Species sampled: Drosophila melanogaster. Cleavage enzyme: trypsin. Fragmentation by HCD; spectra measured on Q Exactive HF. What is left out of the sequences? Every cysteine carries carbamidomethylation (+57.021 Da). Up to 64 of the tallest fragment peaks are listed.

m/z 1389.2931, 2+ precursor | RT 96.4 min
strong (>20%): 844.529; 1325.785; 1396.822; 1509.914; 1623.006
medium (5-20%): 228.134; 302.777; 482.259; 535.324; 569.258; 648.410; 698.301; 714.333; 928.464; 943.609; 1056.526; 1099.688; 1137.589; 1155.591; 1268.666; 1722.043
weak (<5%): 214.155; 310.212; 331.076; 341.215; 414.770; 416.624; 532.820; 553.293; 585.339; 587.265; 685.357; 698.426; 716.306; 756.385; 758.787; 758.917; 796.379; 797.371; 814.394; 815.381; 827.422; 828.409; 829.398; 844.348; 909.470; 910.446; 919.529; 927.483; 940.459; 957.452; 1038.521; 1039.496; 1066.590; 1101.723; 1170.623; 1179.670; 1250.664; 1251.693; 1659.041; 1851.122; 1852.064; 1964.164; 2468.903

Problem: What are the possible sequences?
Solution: VQLTAGDELEVLIAPEGVVPVLQFLK
Estimated confidence: 98%
Alternatives: none

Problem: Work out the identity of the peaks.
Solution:
228.134 b2
310.212 int(PVL)
341.215 b3
482.259 int(PEGVV)
535.324 y4
553.293 b6-NH3
585.339 int(PVLQF)
648.410 y5
685.357 b7
698.426 int(PVLQFL)
796.379 b8-H2O
797.371 b8-NH3
814.394 b8
844.529 y7
909.470 b9-H2O
910.446 b9-NH3
927.483 b9
943.609 y8
1038.521 b10-H2O
1039.496 b10-NH3
1056.526 b10
1099.688 y10
1137.589 b11-H2O
1155.591 b11
1250.664 b12-H2O
1268.666 b12
1325.785 y12
1396.822 y13
1509.914 y14
1623.006 y15
1722.043 y16
1851.122 y17
1964.164 y18

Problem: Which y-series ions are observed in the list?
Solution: y4, y5, y7, y8, y10, y12, y13, y14, y15, y16, y17 and y18.